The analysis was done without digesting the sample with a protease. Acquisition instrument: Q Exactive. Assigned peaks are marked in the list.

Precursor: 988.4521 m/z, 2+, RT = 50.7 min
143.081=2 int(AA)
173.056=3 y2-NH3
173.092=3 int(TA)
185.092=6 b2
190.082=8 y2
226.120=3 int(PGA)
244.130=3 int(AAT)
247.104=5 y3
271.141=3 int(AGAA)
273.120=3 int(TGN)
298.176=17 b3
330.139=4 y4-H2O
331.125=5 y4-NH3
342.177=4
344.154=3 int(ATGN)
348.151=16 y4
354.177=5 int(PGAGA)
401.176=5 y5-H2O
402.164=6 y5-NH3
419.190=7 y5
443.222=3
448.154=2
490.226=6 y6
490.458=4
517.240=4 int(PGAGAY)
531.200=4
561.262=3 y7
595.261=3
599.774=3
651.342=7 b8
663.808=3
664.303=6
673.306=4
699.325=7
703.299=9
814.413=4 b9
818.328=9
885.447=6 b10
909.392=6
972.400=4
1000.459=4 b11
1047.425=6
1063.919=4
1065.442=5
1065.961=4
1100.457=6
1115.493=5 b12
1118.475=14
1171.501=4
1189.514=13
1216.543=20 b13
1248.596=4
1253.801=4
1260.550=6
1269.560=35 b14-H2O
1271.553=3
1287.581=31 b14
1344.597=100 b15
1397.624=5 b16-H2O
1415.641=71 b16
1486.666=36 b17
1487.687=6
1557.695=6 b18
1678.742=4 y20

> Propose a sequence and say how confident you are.
SPIPGAGAYADDTAGAAAATGNG - confident, 99%

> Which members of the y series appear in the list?
y2, y3, y4, y5, y6, y7 and y20.

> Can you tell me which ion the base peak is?
You are looking at b15 at m/z 1344.597, which corresponds to the first 15 residues (SPIPGAGAYADDTAG), charge 1+.